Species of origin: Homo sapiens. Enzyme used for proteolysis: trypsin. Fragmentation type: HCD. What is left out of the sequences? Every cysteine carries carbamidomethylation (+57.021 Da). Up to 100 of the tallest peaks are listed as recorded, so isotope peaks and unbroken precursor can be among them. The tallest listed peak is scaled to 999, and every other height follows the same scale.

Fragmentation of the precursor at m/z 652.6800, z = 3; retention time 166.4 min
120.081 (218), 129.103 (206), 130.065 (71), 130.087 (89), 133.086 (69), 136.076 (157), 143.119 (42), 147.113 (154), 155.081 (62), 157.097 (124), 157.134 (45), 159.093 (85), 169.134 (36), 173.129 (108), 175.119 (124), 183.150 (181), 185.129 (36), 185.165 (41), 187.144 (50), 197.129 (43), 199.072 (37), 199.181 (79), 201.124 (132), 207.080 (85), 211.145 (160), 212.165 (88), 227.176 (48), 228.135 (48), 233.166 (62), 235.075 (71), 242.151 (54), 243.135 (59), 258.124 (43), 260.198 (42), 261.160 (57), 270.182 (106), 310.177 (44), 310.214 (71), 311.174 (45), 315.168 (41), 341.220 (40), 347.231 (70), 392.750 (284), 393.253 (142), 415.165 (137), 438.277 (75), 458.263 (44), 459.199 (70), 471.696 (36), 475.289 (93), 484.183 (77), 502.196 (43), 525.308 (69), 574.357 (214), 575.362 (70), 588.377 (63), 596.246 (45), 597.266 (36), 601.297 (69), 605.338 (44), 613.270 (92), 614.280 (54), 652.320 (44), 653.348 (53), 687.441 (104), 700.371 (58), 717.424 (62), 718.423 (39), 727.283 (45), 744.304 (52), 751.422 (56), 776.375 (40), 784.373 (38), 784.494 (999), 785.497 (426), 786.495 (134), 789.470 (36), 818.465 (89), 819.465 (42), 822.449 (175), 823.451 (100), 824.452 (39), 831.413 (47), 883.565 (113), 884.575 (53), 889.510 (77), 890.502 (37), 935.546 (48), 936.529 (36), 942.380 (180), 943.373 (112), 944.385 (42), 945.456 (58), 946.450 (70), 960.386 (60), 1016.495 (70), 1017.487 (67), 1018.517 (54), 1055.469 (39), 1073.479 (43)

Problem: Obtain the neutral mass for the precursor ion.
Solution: 1955.018 Da, the result of (m/z minus 1.00728) times 3.

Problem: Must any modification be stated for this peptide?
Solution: No, there is none to report.

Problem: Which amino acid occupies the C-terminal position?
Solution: Lysine, written K.

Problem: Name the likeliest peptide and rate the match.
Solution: {"WASNPGMESLVPLVQSLK": "99%"}

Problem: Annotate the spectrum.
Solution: 129.103 (y1-H2O), 130.087 (y1-NH3), 147.113 (y1), 159.093 (imm(W)), 258.124 (b2), 260.198 (y2), 310.214 (internal LVP), 315.168 (internal VQS), 341.220 (internal LVQ), 347.231 (y3), 392.750 (y7 2+), 393.253 (y7 2+ isotope), 415.165 (internal PGME), 458.263 (y4-NH3), 459.199 (b4), 475.289 (y4), 502.196 (internal PGMES), 525.308 (internal PLVQS), 574.357 (y5), 575.362 (y5 isotope), 596.246 (b6-NH3), 613.270 (b6), 687.441 (y6), 727.283 (b7-NH3), 744.304 (b7), 784.494 (y7), 785.497 (y7 isotope), 786.495 (y7 2nd isotope), 883.565 (y8), 884.575 (y8 isotope), 942.380 (b9-H2O), 960.386 (b9), 1055.469 (b10-H2O), 1073.479 (b10)

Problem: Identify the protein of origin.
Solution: UPF0489 protein C5orf22 (C5orf22, Q49AR2), residues 326 to 343.

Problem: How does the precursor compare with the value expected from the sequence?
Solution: Error -0.2 ppm vs. calculated m/z 652.6802.